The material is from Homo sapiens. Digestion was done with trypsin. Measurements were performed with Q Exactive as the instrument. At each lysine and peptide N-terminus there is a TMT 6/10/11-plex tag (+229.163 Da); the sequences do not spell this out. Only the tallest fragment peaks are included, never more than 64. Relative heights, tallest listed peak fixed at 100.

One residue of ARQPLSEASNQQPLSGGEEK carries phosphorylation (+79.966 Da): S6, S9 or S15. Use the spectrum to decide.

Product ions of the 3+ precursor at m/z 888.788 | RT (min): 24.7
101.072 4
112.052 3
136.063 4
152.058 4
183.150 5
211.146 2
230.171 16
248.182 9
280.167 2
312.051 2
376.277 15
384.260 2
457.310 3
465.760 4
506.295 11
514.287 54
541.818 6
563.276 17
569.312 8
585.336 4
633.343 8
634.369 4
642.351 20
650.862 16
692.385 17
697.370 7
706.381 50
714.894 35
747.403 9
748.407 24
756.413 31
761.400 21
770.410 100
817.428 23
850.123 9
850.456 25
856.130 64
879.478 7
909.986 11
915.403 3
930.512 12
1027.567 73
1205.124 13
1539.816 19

The modified site is S15, giving ARQPLSEASNQQPLS[Phospho]GGEEK. When tested against b11²⁺ at 706.381, b12²⁺ at 770.410 and b12 at 1539.816, the placement at S15 holds and the placement at S9 does not. There is a fit between b11²⁺ at 706.381, b12²⁺ at 770.410 and b12 at 1539.816 and S15, and none between b11²⁺ at 706.381, b12²⁺ at 770.410 and b12 at 1539.816 and S6.

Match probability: 0.99
Ions assigned: 770.410: b12²⁺ | 1027.567: y8-H3PO4 | 856.130: precursor-H3PO4³⁺ | 514.287: y8-H3PO4²⁺ | 706.381: b11²⁺ | 748.407: y5 | 817.428: y6-H3PO4 | 761.400: b12-H2O²⁺ | 642.351: b10²⁺ | 1539.816: b12 | 563.276: y8²⁺ | 230.171: intact tag | 376.277: y1 | 930.512: y7-H3PO4 | 909.986: b15-H3PO4²⁺ | 506.295: b7²⁺ | 633.343: b10-H2O²⁺ | 697.370: b11-H2O²⁺ | 541.818: b8²⁺ | 183.150: internal PL-CO | 585.336: b9²⁺ | 101.072: Imm-Q | 465.760: y7-H3PO4²⁺ | 634.369: y3 | 915.403: y6 | 457.310: b2 | 211.146: internal PL